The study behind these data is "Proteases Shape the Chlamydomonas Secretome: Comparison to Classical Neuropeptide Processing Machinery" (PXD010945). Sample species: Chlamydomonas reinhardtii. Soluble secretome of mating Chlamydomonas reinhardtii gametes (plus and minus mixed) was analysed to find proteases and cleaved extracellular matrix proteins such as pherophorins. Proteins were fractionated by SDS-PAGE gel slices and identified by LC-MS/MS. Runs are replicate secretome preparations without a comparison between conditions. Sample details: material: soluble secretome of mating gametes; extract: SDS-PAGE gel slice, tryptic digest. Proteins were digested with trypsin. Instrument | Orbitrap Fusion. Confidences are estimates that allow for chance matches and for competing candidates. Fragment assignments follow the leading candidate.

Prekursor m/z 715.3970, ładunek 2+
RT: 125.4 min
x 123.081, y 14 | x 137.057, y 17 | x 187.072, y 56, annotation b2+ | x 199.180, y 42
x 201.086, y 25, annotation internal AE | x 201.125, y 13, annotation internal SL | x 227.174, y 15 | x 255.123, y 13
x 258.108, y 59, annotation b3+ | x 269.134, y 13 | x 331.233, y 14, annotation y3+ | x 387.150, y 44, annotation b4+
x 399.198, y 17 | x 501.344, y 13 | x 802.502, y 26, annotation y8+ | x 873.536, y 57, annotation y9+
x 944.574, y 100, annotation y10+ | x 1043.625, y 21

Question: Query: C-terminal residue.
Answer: Lysine, written K.

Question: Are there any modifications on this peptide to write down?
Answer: No, none to report.

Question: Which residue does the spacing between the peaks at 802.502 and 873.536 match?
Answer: The separation is 71.034, consistent with alanine (A) at residue mass 71.037.

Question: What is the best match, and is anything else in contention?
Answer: DAAEVAASLTGLALK [secure, 99%]